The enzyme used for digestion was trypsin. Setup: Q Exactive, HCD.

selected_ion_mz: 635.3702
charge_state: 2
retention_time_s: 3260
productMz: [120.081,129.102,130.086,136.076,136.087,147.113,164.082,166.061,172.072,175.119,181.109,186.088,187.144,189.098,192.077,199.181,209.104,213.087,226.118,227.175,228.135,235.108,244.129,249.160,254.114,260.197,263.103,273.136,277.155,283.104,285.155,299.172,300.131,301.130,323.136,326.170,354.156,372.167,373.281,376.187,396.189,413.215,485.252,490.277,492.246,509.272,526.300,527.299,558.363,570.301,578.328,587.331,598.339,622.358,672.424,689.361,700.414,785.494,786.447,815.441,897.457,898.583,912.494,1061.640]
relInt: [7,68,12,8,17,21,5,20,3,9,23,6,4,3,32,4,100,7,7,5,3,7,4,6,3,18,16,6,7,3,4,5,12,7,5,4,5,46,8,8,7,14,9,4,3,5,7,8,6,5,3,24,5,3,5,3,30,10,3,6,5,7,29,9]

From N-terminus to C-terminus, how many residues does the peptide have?
A total of 11 residues.

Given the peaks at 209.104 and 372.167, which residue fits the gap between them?
The interval measures 163.063 and matches tyrosine (Y), residue mass 163.063.

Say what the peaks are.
{"147.113": "y1 +K", "260.197": "y2 +L", "373.281": "y3 +I", "558.363": "y5 +GQ", "785.494": "y7 +LN", "898.583": "y8 +I", "1061.640": "y9 +Y", "209.104": "b2 +AH", "372.167": "b3 +Y", "485.252": "b4 +I", "598.339": "b5 +L", "897.457": "b8 +NGQ", "129.102": "y1-H2O", "130.086": "y1-NH3", "354.156": "b3-H2O", "181.109": "a2", "285.155": "int(LNG)", "299.172": "int(GQI)", "300.131": "int(NGQ)", "413.215": "int(LNGQ)", "527.299": "int(HYIL)", "136.076": "imm(Y)"}

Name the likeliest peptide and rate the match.
AHYILNGQILK
Probability: 0.99

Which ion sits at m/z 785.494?
m/z 785.494 corresponds to y7, i.e. the last 7 residues (LNGQILK), charge 1+.

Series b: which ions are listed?
b2, b3, b4, b5 and b8.

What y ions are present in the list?
y1, y2, y3, y5, y7, y8 and y9.

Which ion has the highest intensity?
It is b2 at m/z 209.104: the first 2 residues (AH), charge 1+.